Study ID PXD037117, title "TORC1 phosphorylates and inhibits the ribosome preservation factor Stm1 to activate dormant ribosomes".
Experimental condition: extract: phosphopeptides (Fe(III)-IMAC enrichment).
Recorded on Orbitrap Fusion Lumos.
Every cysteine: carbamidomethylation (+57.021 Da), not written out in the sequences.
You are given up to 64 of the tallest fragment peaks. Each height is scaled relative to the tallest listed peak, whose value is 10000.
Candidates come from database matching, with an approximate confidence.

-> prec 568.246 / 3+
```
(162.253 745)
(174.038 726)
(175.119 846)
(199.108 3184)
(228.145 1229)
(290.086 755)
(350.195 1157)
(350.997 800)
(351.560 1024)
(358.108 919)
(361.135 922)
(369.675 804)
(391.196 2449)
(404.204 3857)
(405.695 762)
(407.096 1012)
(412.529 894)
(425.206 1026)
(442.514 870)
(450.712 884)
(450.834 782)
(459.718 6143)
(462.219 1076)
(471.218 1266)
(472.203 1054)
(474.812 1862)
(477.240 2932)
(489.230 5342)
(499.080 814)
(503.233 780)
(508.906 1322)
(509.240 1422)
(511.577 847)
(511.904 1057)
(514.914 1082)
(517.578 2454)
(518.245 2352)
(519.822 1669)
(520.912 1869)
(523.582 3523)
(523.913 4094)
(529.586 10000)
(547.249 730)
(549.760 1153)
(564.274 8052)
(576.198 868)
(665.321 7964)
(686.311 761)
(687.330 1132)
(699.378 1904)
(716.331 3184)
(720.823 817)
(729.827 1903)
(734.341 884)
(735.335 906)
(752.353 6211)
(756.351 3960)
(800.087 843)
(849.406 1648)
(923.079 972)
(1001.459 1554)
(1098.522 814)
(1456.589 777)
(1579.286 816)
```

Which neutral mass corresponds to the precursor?
1701.716 Da [(m/z − 1.00728) × 3].

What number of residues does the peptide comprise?
It contains 16 residues.

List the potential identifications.
KSSGEPTS(ph)PSTSSNTR (0.98)

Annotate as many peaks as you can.
175.119 y1, 199.108 b2-NH3, 361.135 internal SSGE, 425.206 y8 2+, 459.718 y9-H3PO4 2+, 471.218 b5-H2O, 472.203 b5-NH3, 477.240 y4, 489.230 b5, 547.249 y5-NH3, 564.274 y5, 665.321 y6, 687.330 b7, 734.341 y7-H2O, 752.353 y7, 756.351 b8-H3PO4, 849.406 y8